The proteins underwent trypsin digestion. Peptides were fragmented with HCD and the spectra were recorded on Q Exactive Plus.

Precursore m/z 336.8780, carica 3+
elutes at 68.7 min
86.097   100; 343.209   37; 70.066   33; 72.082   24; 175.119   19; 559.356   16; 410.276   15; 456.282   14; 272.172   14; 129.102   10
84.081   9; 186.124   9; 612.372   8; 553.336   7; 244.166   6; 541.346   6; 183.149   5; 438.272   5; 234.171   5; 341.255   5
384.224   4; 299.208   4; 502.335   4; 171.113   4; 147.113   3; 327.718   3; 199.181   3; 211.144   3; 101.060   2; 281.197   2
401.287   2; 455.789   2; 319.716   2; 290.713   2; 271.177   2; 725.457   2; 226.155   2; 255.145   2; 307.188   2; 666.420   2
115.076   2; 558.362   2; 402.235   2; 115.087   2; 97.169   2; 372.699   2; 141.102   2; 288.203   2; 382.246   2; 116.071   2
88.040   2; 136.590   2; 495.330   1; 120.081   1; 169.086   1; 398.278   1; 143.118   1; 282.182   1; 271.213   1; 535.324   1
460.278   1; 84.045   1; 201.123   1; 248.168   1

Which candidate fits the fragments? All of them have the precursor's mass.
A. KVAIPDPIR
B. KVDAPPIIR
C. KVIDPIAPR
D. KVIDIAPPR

Answer: C
Matched b and y ions: 3 for A, 4 for B, 8 for C and 6 for D.

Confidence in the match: almost certain, 99%
Ion assignments: 175.119 (y1); 272.172 (y2); 136.590 (y2^2); 343.209 (y3); 341.255 (b3); 456.282 (b4); 553.336 (b5); 666.420 (b6); 255.145 (y2-NH3); 211.144 (b2-NH3); 438.272 (b4-H2O); 535.324 (b5-H2O); 282.182 (int. PIA); 70.066 (immonium P); 72.082 (immonium V); 84.081 (immonium K-NH3); 86.097 (immonium L/I); 88.040 (immonium D)